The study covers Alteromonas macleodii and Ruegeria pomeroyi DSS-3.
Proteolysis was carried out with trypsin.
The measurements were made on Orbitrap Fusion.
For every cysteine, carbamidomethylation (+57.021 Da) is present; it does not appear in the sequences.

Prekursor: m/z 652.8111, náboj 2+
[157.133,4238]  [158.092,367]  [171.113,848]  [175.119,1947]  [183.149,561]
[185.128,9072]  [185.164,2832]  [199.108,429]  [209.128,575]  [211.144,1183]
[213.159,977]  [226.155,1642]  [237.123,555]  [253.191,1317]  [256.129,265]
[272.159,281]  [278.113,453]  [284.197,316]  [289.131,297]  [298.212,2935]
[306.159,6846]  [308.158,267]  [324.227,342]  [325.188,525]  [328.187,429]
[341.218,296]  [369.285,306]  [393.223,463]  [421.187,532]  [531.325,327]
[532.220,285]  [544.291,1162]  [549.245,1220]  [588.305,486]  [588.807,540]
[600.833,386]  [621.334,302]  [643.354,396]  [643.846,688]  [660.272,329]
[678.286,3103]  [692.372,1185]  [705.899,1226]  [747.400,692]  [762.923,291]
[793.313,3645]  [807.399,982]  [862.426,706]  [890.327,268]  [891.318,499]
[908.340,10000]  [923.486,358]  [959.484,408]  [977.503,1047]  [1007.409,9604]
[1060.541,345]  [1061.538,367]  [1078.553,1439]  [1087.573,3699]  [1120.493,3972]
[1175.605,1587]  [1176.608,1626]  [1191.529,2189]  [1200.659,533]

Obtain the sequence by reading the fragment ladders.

Precursor m/z = 652.8111, charge = 2+, neutral mass = 1303.608 Da.

We read the y series from the C-terminus, starting from water plus a proton (19.018):
y1 175.119: +156.101 = R
y2 306.159: +131.040 = M
y3 421.187: +115.028 = D
y4 549.245: +128.058 = Q
y5 678.286: +129.041 = E
y6 793.313: +115.027 = D
y7 908.340: +115.027 = D
y8 1007.409: +99.069 = V
y9 1120.493: +113.084 = L/I
y10 1191.529: +71.036 = A
Gap from the last y ion to MH+: 113.09 = L/I

b series | from N-terminus | start H+ (1.007):
b2 185.128: +184.121 = maybe A + L/I; order not shown
b3 298.212: +113.084 = L/I

The match is the peptide IAIVDDEQDMR. Its calculated mass is 1303.608 Da. The steps do not tell L from I, so the letters chosen there are not shown by the ladders.

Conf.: 0.99
Marked peaks: y1 (175.119) | y2 (306.159) | y3 (421.187) | y4 (549.245) | y5 (678.286) | y6 (793.313) | y7 (908.340) | y8 (1007.409) | y9 (1120.493) | y10 (1191.529) | b2 (185.128) | b3 (298.212) | y1-NH3 (158.092) | y2-NH3 (289.131) | y4-NH3 (532.220) | y5-H2O (660.272) | y7-H2O (890.327) | y7-NH3 (891.318) | a2 (157.133) | IV-CO internal (185.164) | IV internal (213.159) | AIV internal (284.197) | IVD internal (328.187)